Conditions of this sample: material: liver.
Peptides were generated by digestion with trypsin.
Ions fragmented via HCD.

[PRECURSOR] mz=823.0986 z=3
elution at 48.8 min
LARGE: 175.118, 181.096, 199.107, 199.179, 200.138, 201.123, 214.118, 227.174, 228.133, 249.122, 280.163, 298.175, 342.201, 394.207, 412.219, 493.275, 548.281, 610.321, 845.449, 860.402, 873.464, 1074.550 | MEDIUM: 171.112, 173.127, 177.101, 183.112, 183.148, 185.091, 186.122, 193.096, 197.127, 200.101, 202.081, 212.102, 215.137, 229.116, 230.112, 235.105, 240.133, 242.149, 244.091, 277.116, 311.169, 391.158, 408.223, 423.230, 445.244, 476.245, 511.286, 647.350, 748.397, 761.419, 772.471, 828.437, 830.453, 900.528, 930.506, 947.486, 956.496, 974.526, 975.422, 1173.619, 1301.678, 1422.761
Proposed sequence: FENAFLSHVISQH[+57.0215]QSLLGNIR
Confidence: speculative, 35%
Fragment assignments: {"175.118": "y1+", "249.122": "a2+", "277.116": "b2+", "391.158": "b3+", "761.419": "y13++", "772.471": "y7+", "873.464": "y15++", "900.528": "y8+", "1422.761": "y12+"}